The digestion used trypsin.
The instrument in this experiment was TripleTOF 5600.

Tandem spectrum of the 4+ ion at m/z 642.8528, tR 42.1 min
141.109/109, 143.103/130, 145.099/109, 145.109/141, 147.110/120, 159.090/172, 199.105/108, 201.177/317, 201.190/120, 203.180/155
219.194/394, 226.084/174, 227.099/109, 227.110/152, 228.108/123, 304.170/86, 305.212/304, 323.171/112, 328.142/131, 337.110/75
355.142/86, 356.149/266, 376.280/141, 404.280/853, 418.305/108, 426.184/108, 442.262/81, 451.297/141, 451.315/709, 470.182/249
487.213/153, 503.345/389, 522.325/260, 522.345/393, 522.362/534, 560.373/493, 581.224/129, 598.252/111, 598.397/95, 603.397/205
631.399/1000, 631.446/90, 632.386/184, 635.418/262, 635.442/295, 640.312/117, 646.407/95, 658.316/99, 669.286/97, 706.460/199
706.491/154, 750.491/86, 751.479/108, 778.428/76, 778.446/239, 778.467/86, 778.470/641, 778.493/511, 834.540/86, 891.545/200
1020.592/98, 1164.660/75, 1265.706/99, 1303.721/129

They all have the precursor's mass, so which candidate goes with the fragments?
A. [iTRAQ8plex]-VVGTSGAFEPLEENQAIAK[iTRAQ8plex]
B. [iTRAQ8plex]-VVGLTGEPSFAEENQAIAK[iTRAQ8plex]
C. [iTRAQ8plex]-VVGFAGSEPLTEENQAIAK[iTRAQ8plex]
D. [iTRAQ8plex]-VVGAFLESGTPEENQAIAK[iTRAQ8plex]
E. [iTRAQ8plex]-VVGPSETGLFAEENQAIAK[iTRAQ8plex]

(D)

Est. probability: 0.99
Peak assignments: 631.399 = b4, 404.280 = b1, 451.315 = y1, 778.470 = b5, 522.362 = y2, 560.373 = b3, 503.345 = b2, 305.212 = cleaved tag, 635.442 = y3, 891.545 = b6, 376.280 = a1, 1303.721 = y9, 1265.706 = b10, 1020.592 = b7, 669.286 = internal PEENQA, 834.540 = y5, 1164.660 = b9